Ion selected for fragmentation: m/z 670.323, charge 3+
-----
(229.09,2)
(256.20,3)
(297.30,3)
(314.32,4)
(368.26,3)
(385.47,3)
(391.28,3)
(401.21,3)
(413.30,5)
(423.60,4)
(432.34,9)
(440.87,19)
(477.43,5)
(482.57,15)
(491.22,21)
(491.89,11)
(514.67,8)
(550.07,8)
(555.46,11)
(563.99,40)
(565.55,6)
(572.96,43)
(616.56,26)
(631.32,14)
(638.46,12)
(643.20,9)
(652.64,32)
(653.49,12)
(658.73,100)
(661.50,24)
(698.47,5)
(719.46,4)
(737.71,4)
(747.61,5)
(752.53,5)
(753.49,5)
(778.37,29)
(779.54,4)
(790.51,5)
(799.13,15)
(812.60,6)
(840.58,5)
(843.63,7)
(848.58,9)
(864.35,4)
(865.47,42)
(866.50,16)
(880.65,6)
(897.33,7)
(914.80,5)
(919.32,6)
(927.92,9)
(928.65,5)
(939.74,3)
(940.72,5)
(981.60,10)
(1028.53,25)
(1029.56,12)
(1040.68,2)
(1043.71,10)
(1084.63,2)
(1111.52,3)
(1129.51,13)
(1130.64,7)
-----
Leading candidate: FR(+10)VPQNQTYSFDDM(ox)VK(+8) (prob. 99%)
PTMs: a heavy SILAC label on R2, oxidation on M14 and a heavy SILAC label on K16
Elemental formula: C76[13C]12H131N17[15N]6O28S
Monoisotopic mass: 2007.9479 Da
Intensity explained: 56%
From protein: Glutamate--tRNA ligase (gltX, A6QEI0)
Position in protein: 157-172
Species: Staphylococcus aureus
Ions assigned: 572.96 b_9^2; 865.47 y_7; 563.99 b_9-H2O^2; 778.37 y_6; 616.56 b_10^2; 1028.53 y_8; 491.22 b_8^2; 440.87 b_7^2; 866.50 y_7 iso1; 482.57 b_8-H2O^2; 799.13 y_13^2; 631.32 y_5; 1129.51 y_9; 1029.56 y_8 iso1; 638.46 b_5; 981.60 b_8; 848.58 y_14^2; 927.92 b_15^2; 1130.64 y_9 iso1; 565.55 y_9^2; 880.65 b_7; 752.53 b_6; 413.30 b_3; 747.61 b_12^2; 779.54 y_6 iso1; 314.32 b_2; 297.30 b_2-NH3; 1111.52 y_9-H2O; 401.21 y_3

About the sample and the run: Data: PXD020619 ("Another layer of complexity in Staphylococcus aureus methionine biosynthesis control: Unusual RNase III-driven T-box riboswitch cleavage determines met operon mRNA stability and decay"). In terms of species, the sample is from Staphylococcus aureus subsp. aureus str. Newman. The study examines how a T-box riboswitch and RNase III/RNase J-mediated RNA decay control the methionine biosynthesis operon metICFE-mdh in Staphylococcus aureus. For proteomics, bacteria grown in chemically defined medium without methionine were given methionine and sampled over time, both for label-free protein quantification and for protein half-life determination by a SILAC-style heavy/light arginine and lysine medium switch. The sample: strain: Newman; material: cells; medium: chemically defined medium without methionine; treatment: methionine addition after methionine deprivation; dose: 10 mM methionine. The peptides result from digestion with trypsin. Expect fragment mass errors of up to 0.5 m/z.